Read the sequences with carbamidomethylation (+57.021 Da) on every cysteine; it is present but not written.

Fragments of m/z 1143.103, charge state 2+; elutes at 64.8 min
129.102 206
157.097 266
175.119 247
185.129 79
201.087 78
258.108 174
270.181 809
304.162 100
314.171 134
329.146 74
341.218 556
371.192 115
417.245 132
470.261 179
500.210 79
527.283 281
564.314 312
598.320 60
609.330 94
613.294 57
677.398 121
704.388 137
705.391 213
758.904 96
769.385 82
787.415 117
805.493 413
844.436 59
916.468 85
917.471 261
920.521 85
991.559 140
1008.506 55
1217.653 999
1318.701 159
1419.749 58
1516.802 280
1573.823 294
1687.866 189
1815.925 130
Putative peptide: (carb)-IIAEGANGPTTPEADKIFLER 99%
Calculated monoisotopic mass: 2284.1699 Da
Observed mass: 2284.191 Da
Residues the ladder does not order: P12-E13
Fragment ions: a1 at 129.102; b1 at 157.097; y1 at 175.119; IA internal at 185.129; AE internal at 201.087; AEG internal at 258.108; b2 at 270.181; y2 at 304.162; IAE internal at 314.171; AEGA internal at 329.146; b3 at 341.218; IAEG internal at 371.192; y3 at 417.245; b4 at 470.261; b5 at 527.283; y4 at 564.314; b6 at 598.320; y10++ at 609.330; y5 at 677.398; y13++ at 758.904; b8 at 769.385; y14++ at 787.415; y6 at 805.493; y15++ at 844.436; y7 at 920.521; y8 at 991.559; y19++ at 1008.506; y10 at 1217.653; y11 at 1318.701; y12 at 1419.749; y13 at 1516.802; y14 at 1573.823; y15 at 1687.866; y17 at 1815.925

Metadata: Derived from Homo sapiens. Experimental condition: clinical group: histologically normal; time: fetal; material: liver; extract: basic reversed-phase peptide fractionation; method: basic reversed-phase fractionation, LTQ Orbitrap Elite; fraction: 06. Digestion: trypsin. Fragmentation = HCD.